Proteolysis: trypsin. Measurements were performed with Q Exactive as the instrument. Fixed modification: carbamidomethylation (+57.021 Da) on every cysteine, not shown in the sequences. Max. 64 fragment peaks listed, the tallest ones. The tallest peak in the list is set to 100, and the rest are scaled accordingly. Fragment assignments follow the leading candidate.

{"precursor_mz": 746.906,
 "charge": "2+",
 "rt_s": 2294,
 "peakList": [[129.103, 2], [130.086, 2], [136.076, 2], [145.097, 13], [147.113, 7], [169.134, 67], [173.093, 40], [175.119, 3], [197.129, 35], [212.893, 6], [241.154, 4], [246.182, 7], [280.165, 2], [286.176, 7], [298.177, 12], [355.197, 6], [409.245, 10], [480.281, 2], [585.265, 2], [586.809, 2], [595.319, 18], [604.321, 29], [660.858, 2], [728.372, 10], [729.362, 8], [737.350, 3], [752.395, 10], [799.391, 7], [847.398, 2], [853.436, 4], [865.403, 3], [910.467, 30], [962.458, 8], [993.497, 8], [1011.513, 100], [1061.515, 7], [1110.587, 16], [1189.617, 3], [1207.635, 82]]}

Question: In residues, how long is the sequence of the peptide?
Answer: Length: 15 residues.

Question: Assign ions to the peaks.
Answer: 147.113 = y1; 246.182 = y2; 409.245 = y3; 480.281 = y4; 752.395 = y7; 853.436 = y8; 910.467 = y9; 1011.513 = y10; 1110.587 = y11; 1207.635 = y12; 604.321 = y12^2; 660.858 = y13^2; 173.093 = b2; 286.176 = b3; 129.103 = y1-H2O; 130.086 = y1-NH3; 993.497 = y10-H2O; 1189.617 = y12-H2O; 595.319 = y12-H2O^2; 145.097 = a2; 169.134 = internal PV-CO; 197.129 = internal PV; 280.165 = internal PVT-H2O; 298.177 = internal PVT; 355.197 = internal PVTG; 136.076 = imm(Y)

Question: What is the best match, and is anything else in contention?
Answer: TAIPVTGTSNAAYVK
Certainty: confident

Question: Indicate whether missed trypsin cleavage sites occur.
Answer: Zero.

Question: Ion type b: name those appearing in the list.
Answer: b2 and b3.

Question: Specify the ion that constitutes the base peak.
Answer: That's y10 at m/z 1011.513, in other words the last 10 residues (TGTSNAAYVK), charge 1+.